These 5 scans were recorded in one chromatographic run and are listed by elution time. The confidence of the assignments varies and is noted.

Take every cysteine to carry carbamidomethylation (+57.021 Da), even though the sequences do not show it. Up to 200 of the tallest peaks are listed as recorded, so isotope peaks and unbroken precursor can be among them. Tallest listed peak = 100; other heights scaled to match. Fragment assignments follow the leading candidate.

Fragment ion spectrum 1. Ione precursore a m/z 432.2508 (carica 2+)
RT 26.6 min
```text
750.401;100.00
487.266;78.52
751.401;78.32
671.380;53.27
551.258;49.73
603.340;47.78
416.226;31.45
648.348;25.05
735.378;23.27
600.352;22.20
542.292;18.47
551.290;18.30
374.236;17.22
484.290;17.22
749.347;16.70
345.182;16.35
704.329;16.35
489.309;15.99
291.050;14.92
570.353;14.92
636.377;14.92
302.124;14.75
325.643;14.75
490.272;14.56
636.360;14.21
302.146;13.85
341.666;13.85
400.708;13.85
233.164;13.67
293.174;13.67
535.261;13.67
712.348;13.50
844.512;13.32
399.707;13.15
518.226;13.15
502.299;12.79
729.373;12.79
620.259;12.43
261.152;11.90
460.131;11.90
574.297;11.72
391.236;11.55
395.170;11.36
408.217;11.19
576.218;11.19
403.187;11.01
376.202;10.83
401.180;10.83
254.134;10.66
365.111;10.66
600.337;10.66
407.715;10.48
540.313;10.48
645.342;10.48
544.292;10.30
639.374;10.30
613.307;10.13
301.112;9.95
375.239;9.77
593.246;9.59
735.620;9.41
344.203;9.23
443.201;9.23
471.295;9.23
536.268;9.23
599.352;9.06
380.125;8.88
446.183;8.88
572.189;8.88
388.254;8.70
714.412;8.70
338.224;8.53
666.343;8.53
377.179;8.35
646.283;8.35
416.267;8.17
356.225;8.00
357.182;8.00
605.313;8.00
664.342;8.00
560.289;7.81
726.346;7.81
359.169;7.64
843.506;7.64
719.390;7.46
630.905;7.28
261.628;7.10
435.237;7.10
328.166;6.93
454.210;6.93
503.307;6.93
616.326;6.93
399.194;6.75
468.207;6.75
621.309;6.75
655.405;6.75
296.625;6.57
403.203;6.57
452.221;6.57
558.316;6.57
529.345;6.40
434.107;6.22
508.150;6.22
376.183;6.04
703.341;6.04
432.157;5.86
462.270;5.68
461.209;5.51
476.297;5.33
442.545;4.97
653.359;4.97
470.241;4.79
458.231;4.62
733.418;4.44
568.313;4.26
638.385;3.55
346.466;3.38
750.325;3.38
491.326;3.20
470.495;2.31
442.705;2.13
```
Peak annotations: a2 (233.164) | y2 (261.152) | y5-H2O++ (293.174) | y3-H2O (356.225) | y3 (374.236) | b4 (490.272) | y4 (502.299) | b5 (603.340) | y6 (750.401) | y6 isotope (751.401)
Proposed peptide: IFTQINK
Match confidence: about even
Precursor neutral mass: 862.487 Da

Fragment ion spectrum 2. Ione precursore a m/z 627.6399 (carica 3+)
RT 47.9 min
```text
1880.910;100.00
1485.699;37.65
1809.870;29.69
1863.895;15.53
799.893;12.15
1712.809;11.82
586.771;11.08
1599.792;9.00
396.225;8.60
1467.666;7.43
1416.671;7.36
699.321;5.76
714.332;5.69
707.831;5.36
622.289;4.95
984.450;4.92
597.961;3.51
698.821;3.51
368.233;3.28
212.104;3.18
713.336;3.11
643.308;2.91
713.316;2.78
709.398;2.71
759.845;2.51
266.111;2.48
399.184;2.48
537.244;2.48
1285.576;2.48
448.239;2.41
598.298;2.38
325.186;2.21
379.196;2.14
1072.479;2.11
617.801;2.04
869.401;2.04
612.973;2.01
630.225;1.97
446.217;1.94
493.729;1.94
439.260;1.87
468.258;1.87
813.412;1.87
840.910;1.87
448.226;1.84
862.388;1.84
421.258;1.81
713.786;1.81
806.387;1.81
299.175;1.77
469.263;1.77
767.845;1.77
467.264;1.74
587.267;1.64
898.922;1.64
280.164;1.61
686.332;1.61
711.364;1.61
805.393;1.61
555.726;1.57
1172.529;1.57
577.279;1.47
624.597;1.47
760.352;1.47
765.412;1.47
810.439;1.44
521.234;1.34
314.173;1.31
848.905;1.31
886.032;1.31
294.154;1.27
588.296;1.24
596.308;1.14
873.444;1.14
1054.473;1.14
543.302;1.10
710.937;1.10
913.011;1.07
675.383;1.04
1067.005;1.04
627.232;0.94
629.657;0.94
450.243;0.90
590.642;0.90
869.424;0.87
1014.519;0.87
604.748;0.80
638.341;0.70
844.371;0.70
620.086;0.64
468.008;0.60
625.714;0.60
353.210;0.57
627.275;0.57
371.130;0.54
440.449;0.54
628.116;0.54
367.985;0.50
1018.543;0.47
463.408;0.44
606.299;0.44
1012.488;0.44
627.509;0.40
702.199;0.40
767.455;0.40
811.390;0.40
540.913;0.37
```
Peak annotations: none made
Proposed peptide: no reliable match
Precursor neutral mass: 1879.898 Da
A peptide near this m/z would explain some peaks: APNLAELTSNGVHEGTNR (3+), giving b4 (396.225) | b5 (467.264) | b6 (596.308) | y6 (713.336) | b8 (810.439) | y8 (869.424)

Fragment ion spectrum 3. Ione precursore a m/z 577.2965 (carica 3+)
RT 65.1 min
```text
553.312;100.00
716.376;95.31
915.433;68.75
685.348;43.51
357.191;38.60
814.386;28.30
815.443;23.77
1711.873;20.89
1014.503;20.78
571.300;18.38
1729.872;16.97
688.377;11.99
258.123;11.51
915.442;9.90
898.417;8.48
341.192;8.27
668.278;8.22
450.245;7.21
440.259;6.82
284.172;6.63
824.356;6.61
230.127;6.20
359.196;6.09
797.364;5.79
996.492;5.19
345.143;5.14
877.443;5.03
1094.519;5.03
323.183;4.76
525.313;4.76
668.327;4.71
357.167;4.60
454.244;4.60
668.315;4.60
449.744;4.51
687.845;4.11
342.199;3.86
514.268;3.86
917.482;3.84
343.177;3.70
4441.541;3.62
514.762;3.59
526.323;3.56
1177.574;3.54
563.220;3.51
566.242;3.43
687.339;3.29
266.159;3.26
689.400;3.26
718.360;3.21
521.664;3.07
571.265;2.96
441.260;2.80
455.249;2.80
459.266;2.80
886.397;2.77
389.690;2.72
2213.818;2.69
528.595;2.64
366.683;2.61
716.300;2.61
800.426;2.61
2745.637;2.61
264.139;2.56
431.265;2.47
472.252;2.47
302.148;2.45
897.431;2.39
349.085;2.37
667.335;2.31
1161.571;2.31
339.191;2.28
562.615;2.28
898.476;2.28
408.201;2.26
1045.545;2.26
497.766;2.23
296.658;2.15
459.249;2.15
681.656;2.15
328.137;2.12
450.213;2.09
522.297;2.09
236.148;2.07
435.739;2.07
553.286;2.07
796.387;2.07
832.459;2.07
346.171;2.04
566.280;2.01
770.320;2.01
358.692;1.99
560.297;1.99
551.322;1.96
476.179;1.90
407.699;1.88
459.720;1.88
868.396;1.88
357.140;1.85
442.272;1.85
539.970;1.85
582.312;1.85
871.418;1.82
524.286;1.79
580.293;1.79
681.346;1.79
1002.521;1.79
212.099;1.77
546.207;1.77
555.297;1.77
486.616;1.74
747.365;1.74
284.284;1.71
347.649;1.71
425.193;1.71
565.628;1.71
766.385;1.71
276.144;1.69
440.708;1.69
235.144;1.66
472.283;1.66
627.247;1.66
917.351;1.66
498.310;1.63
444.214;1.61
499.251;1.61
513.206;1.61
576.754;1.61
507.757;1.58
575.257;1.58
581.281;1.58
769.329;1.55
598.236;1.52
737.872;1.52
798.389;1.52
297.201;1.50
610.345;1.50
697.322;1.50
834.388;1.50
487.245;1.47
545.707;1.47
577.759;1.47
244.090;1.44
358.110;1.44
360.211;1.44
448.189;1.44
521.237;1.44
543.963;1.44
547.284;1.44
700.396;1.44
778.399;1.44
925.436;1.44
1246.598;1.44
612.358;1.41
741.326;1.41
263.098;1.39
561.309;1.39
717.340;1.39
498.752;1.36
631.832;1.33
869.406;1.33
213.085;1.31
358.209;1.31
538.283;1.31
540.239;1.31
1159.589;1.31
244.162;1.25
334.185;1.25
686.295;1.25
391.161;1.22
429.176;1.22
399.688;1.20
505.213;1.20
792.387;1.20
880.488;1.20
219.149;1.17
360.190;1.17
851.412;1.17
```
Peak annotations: none made
Proposed peptide: no reliable match
Precursor neutral mass: 1728.868 Da

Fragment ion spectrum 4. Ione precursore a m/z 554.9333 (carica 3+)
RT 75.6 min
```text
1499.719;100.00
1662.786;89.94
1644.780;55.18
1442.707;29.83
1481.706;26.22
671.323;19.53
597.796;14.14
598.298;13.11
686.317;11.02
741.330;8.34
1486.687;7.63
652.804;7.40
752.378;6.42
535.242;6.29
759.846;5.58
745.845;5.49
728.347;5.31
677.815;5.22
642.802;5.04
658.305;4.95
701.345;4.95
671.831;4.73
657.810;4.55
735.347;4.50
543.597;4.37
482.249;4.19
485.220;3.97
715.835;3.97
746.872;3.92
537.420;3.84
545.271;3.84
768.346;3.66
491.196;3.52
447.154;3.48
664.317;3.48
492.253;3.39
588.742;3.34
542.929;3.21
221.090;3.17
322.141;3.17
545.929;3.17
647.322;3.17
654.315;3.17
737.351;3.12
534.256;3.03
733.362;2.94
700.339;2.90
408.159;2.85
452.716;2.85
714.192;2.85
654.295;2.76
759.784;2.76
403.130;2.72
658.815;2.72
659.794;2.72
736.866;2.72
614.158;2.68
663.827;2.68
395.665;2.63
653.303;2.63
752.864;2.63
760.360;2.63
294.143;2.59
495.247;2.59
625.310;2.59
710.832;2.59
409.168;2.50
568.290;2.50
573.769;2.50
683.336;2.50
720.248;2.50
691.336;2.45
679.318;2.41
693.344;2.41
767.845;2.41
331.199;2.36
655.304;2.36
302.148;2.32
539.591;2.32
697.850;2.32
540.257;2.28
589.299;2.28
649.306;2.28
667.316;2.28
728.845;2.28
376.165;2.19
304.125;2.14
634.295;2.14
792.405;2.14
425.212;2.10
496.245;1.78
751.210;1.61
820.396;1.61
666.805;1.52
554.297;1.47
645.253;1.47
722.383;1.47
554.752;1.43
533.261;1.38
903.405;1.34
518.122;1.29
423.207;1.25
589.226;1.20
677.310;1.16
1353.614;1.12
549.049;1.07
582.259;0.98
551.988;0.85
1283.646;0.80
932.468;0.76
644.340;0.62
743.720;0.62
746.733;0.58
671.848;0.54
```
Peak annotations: none made
Proposed peptide: unknown
Precursor neutral mass: 1661.778 Da

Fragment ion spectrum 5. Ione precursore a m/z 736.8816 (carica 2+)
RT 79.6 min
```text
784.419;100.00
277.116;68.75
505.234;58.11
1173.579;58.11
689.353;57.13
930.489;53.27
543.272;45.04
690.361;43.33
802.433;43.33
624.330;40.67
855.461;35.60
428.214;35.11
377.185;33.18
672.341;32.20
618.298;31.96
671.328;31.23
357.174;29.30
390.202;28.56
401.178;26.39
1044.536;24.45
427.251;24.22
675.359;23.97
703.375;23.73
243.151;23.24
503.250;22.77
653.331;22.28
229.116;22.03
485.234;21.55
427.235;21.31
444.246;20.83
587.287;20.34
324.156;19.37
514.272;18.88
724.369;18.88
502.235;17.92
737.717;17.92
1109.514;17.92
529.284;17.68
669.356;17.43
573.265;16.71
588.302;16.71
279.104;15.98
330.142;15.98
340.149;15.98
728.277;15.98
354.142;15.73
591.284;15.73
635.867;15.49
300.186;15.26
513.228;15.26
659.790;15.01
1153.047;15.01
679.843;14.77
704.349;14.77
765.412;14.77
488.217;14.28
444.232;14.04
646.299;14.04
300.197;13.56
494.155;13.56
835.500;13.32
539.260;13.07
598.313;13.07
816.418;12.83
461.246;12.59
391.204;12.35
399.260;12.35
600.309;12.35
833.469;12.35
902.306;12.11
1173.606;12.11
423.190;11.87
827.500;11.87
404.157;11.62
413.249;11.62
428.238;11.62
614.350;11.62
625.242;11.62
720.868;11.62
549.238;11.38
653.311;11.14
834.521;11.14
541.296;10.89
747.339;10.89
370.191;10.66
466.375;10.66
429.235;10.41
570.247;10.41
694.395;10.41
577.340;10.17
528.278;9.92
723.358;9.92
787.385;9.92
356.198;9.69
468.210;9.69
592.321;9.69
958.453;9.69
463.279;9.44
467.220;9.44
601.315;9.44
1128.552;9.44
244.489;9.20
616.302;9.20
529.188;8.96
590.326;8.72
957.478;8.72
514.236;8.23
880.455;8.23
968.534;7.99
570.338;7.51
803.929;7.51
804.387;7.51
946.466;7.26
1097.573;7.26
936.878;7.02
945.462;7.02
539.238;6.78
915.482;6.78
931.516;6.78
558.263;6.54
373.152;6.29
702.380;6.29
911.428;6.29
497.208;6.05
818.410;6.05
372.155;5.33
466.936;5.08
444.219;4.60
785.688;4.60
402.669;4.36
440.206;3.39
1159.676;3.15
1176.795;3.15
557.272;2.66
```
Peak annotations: none made
Proposed peptide: unknown
Precursor neutral mass: 1471.749 Da

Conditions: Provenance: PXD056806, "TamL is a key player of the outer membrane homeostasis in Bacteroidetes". The sample is from Flavobacterium johnsoniae. Sample details: medium: CYE medium. The sample was digested using trypsin. Spectrometer: timsTOF Pro.